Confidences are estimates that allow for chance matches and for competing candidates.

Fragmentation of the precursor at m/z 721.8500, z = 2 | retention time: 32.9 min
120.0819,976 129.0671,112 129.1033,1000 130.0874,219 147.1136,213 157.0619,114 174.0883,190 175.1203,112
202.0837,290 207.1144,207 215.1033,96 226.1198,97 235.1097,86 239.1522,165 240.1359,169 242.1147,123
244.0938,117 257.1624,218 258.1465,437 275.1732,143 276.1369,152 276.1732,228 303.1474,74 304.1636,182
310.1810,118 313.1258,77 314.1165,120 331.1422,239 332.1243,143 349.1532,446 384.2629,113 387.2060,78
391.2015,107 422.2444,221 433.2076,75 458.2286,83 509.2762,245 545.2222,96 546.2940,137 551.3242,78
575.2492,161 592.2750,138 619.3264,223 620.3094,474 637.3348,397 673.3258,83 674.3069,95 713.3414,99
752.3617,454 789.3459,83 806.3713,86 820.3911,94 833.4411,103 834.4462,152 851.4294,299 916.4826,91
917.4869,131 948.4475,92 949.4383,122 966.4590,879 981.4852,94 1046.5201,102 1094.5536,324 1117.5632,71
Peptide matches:
1. NSFKDVDQSFQK (confidence 99%)
Mass error: +1.2 ppm; Source protein: Guanylate-binding protein 5 (GBP5, Q96PP8); Protein's organism: Homo sapiens; Residues the ladder does not order: N1-S2
Peak labels:
m/z 129.1033: y1-H2O+
m/z 120.0819: imm. F
m/z 966.4590: y8+
m/z 620.3094: y5-NH3+
m/z 752.3617: y6+
m/z 349.1532: b3+
m/z 258.1465: y2-NH3+
m/z 637.3348: y5+
m/z 1094.5536: y9+
m/z 851.4294: y7+
m/z 202.0837: b2+
m/z 509.2762: y4+
m/z 331.1422: b3-H2O+
m/z 276.1732: internal FK
m/z 619.3264: y5-H2O+
m/z 422.2444: y3+
m/z 130.0874: y1-NH3+
m/z 257.1624: y2-H2O+
m/z 147.1136: y1+
m/z 207.1144: internal SF-CO
m/z 174.0883: a2+
m/z 575.2492: b5-NH3+
m/z 276.1369: internal FQ
m/z 275.1732: y2+
m/z 332.1243: b3-NH3+
m/z 592.2750: b5+
m/z 949.4383: y8-NH3+
m/z 244.0938: internal DQ
m/z 391.2015: internal FKD
m/z 713.3414: p-NH3++
m/z 215.1033: internal DV
m/z 948.4475: y8-H2O+
m/z 806.3713: b7+
m/z 235.1097: internal SF
m/z 458.2286: internal KDVD
m/z 789.3459: b7-NH3+

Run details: Biological source: Homo sapiens. Enzyme: trypsin. MS2 fragmentation method: HCD.